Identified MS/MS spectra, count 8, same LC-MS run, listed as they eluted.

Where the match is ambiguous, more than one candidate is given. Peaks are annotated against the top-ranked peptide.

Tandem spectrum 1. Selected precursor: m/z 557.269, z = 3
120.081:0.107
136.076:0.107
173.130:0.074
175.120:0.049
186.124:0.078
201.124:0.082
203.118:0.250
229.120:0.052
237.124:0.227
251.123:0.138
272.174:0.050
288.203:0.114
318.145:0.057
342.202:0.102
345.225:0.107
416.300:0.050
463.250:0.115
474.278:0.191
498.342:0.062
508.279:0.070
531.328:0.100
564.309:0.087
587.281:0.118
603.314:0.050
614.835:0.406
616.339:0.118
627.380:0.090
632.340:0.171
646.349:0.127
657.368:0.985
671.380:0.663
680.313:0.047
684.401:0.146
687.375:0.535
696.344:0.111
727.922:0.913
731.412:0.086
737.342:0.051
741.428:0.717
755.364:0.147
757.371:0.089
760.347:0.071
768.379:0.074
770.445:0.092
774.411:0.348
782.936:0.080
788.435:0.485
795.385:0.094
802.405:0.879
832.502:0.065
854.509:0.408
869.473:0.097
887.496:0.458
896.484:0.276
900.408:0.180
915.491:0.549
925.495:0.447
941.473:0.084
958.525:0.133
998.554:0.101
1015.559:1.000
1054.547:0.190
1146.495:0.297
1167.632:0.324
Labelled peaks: 474.278 y4+; 632.340 y6+; 731.412 y7+; 788.435 y8+; 925.495 y9+; 463.250 y9++; 696.344 y13++; 251.123 a2+; 120.081 F immonium; 136.076 Y immonium
Assignment: FMYTAMHGVGTPMVK (fairly high)

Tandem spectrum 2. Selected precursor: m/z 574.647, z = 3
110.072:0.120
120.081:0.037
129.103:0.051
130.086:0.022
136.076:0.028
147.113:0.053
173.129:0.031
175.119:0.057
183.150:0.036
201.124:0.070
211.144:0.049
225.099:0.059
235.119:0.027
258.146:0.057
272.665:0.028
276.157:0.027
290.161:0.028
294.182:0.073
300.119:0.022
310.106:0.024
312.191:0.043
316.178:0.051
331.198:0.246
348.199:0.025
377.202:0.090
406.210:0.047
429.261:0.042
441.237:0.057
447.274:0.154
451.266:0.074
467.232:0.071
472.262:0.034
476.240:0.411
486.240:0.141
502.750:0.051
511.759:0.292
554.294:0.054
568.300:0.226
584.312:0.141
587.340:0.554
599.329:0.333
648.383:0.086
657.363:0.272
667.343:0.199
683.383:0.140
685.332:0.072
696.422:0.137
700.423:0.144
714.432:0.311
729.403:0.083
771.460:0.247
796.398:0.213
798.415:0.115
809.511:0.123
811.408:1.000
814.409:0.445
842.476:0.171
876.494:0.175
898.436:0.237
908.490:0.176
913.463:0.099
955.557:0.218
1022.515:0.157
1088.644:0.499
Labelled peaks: 147.113 y1+; 276.157 y2+; 377.202 y3+; 587.340 y5+; 700.423 y6+; 771.460 y7+; 225.099 b2+; 451.266 b4+; 814.409 b7+; 476.240 b8++; 1022.515 b9+; 511.759 b9++; 568.300 b10++; 129.103 y1-H2O+; 130.086 y1-NH3+; 258.146 y2-H2O+; 554.294 y10-NH3++; 796.398 b7-H2O+; 467.232 b8-H2O++; 502.750 b9-H2O++; 294.182 PLT-H2O internal; 312.191 PLT internal; 441.237 PLTE internal; 110.072 H immonium; 120.081 F immonium
Assignment: HSLLFSEHALPLTEK (high)

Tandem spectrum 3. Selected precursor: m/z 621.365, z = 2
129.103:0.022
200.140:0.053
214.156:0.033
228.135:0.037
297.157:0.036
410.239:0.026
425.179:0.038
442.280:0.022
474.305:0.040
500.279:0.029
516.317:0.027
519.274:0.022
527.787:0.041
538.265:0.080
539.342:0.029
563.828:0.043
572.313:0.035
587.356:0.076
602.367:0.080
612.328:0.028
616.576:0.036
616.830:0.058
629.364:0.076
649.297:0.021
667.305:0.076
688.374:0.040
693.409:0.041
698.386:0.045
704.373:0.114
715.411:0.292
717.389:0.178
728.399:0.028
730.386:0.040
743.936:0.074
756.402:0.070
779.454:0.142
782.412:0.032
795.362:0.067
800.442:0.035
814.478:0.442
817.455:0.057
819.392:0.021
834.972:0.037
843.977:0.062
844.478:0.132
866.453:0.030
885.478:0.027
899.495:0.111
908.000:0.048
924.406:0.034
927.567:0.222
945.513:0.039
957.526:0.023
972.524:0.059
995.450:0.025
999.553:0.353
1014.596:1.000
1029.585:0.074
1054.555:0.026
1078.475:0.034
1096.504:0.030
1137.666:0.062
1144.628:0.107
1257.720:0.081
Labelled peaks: 516.317 y4+; 587.356 y5+; 715.411 y6+; 814.478 y7+; 927.567 y8+; 1014.596 y9+; 228.135 b2+; 698.386 y6-NH3+; 297.157 b3-H2O+; 410.239 b4-H2O+; 200.140 a2+
Assignment: NLSLVQADILR (high)

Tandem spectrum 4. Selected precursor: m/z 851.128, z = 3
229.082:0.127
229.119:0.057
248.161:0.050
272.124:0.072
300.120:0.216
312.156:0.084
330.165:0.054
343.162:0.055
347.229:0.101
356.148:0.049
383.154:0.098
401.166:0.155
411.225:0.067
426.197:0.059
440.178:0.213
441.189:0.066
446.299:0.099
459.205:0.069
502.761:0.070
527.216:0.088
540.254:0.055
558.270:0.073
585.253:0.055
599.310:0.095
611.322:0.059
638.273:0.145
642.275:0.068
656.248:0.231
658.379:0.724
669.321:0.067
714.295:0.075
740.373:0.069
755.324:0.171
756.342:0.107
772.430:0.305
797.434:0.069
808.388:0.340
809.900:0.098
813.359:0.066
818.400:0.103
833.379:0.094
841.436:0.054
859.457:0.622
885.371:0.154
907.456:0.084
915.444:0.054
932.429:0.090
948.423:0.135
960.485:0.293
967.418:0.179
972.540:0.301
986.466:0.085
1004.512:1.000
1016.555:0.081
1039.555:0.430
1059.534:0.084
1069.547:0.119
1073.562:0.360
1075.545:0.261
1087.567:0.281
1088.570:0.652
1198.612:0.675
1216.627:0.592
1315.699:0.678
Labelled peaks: 638.273 y5+; 808.388 y7+; 907.456 y8+; 1004.512 y9+; 502.761 y9++; 1075.545 y10+; 229.119 b2+; 330.165 b3+; 1016.555 b10+; 312.156 b3-H2O+
Assignment: VETGILKAGM[Oxidation]VLTFAPVGLTTEC[Carbamidomethyl]K (fairly high)

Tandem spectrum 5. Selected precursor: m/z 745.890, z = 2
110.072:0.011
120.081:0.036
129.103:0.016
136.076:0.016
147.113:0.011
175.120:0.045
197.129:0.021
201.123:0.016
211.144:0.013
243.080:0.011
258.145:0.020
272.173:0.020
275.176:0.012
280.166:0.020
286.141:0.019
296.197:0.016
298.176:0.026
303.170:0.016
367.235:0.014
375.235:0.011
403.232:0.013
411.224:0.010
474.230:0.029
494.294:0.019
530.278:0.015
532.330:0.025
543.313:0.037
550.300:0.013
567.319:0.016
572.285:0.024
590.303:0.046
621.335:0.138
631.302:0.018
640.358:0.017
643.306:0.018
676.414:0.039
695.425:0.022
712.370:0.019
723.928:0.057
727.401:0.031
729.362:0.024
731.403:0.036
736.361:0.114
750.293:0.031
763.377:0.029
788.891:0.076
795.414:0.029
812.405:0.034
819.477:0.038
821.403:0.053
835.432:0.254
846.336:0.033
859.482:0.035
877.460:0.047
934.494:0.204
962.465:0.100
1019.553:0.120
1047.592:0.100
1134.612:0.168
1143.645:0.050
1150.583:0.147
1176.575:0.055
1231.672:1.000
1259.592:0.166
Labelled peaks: 175.120 y1+; 403.232 y3+; 550.300 y4+; 621.335 y5+; 736.361 y6+; 835.432 y7+; 934.494 y8+; 1047.592 y9+; 1134.612 y10+; 1231.672 y11+; 243.080 b2-NH3+; 201.123 SL internal; 280.166 PSL-H2O internal; 286.141 VDA internal; 298.176 PSL internal; 120.081 F immonium
Assignment: MQPSLVVDAFLDR (high)

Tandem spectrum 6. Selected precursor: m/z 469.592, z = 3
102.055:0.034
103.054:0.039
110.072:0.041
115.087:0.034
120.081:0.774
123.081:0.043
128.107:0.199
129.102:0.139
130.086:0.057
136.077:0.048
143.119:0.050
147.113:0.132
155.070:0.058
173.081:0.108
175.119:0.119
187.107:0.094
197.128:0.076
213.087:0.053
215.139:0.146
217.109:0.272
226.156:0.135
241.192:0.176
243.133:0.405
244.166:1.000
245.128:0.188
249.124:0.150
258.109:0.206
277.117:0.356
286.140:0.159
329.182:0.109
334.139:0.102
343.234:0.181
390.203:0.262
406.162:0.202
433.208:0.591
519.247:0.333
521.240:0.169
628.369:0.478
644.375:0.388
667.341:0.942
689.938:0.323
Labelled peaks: 147.113 y1+; 244.166 y2+; 343.234 y3+; 628.369 y6+; 243.133 b2+; 390.203 b3+; 519.247 b4+; 129.102 y1-H2O+; 130.086 y1-NH3+; 226.156 y2-H2O+; 215.139 a2+; 197.128 VP internal; 249.124 EF-CO internal; 277.117 EF internal; 286.140 ADV internal; 334.139 FAD internal; 406.162 EFE internal; 433.208 FADV internal; 102.055 E immonium; 120.081 F immonium
Assignment: IEFELFADVVPK (high)

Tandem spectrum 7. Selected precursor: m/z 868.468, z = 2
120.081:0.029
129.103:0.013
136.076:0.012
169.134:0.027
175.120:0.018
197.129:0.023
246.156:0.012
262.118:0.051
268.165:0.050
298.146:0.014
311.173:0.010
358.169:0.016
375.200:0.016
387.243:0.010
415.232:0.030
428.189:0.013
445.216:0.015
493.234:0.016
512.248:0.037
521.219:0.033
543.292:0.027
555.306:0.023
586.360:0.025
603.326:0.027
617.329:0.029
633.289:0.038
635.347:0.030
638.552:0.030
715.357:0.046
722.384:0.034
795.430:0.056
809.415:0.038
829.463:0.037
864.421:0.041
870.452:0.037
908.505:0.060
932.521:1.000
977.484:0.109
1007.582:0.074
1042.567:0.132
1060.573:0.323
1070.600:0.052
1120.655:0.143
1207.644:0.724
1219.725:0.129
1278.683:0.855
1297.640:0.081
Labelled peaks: 175.120 y1+; 246.156 y2+; 375.200 y3+; 635.347 y5+; 722.384 y6+; 932.521 y8+; 1060.573 y9+; 1207.644 y10+; 1278.683 y11+; 262.118 b2+; 358.169 y3-NH3+; 1042.567 y9-H2O+; 512.248 b5-NH3+; 169.134 PV-CO internal; 197.129 PV internal; 268.165 PVA internal; 311.173 NPV internal; 415.232 PVAF internal; 543.292 PVAFQ internal; 120.081 F immonium
Assignment: FNPVAFQPLSFLEAR (high)

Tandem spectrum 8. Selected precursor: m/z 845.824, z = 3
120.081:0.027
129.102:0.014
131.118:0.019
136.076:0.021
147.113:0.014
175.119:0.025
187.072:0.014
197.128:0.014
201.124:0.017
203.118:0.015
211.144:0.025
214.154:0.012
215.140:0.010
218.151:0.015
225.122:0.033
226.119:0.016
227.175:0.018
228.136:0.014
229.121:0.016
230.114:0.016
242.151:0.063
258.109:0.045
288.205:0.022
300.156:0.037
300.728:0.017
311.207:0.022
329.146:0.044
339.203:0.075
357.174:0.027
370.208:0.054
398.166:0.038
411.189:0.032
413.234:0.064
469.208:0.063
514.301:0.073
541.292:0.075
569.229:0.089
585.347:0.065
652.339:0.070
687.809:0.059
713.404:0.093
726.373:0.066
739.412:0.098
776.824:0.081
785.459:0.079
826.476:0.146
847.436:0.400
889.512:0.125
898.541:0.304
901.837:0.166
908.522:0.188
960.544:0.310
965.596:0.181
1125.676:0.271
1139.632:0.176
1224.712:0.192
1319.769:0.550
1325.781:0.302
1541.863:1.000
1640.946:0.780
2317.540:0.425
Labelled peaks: 147.113 y1+; 785.459 y7+; 898.541 y8+; 1125.676 y10+; 1325.781 y12+; 1541.863 y14+; 1640.946 y15+; 242.151 b2+; 370.208 b3+; 129.102 y1-H2O+; 225.122 b2-NH3+; 652.339 b6-NH3+; 214.154 a2+; 187.072 DA internal; 201.124 TV internal; 211.144 PL internal; 227.175 LL internal; 228.136 NI internal; 300.156 LDA internal; 357.174 QLD internal
Assignment: LQQLDALLVSETVNIIQRPLSGK (fairly high)

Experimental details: Organisms in this study: Homo sapiens and Toxoplasma gondii RH. Sample conditions: strain: RH AP2XII-1 mAID / AP2XI-2 mAID; material: infected human foreskin fibroblast cells; genotype: AP2XII-1 and AP2XI-2 conditional double knockdown (auxin-inducible degron); treatment: indole-3-acetic acid (AP2 depletion); time: 48 h; medium: DMEM with 10% fetal bovine serum. Cleaved with trypsin. Acquisition was done on Q Exactive HF.